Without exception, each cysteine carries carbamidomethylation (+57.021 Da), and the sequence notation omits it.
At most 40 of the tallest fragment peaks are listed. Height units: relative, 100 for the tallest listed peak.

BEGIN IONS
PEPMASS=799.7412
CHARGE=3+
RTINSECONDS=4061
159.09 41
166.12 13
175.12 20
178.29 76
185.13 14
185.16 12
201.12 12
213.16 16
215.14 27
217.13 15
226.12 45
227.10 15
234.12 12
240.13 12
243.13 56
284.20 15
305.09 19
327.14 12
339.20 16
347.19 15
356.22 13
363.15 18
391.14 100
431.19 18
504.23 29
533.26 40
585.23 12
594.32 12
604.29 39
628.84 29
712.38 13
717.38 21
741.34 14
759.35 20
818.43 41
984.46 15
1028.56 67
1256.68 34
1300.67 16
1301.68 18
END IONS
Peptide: M(ox)GWLPSAPQLGTNPLTIAGEAEK
Assignment confidence: 98%
Alternatives: none
Modifications: oxidation on M1 | Mass error: -1.2 ppm | Bonds covered: 11 of 22
Assignments:
y3 +AEK 347.19
y5 +GE 533.26
y6 +A 604.29
y7 +I 717.38
y8 +T 818.43
y10 +PL 1028.56
y13 +GTN 1300.67
b3 +M(ox)GW 391.14
b4 +L 504.23
b7 +PSA 759.35
b9 +PQ 984.46
b3-CH4SO 327.14
b7-H2O 741.34
a3 363.15
int IA 185.13
int LT 215.14
int PQ 226.12
int PQL 339.20
int PSAPQL 594.32
imm. W 159.09
y13 M+1 1301.68

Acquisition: The sample under study is from Escherichia coli. Sample details: run type: fraction series; strain: K12; material: affinity pull-down eluate from cell lysate; genotype: SPA-tagged nusG; treatment: anti-FLAG pull-down, bait NusG; extract: sulfo-SDA crosslinked tryptic peptides, peptide size exclusion fraction; fraction: SEC fraction 08. Proteins were proteolysed with trypsin. Acquisition instrument: Orbitrap Fusion Lumos.